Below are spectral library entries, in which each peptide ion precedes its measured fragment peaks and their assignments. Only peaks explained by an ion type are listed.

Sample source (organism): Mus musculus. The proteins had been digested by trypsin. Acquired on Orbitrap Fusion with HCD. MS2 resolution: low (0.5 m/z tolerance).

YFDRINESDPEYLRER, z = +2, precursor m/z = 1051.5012
• 175.08 | 10% y1
• 304.12 | 3% y2
• 582.30 | 3% b4
• 736.44 | 3% y5
• 839.27 | 16% y13++
• 896.54 | 6% y14++
• 920.28 | 10% b7-H2O
• 962.55 | 60% y7
• 963.57 | 32% y7 M+1
• 1042.84 | 100% parent-H2O++
• 1122.45 | 6% b9-H2O
• 1140.53 | 65% b9
• 1141.53 | 36% b9 M+1
• 1164.42 | 4% y9
• 1366.60 | 2% b11
Conf.: 0.99

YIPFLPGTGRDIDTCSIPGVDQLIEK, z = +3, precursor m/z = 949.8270
• 129.10 | 8% y1-H2O
• 136.11 | 21% immonium Y
• 249.15 | 32% a2
• 258.12 | 9% y2-H2O
• 277.11 | 10% b2
• 373.20 | 10% y6++
• 499.70 | 25% y9++
• 502.41 | 5% y4
• 521.31 | 9% b4
• 630.38 | 9% y5
• 634.35 | 6% b5
• 774.02 | 6% b14++
• 901.40 | 8% y8
• 998.57 | 65% y9
• 999.59 | 39% y9 M+1
• 1058.83 | 7% y20++
• 1098.70 | 12% y21-H2O++
• 1107.83 | 100% y21++
• 1164.37 | 20% y22++ or b22-H2O++
• 1198.49 | 12% y11
• 1286.43 | 46% y24++ or b24++
Conf.: 0.99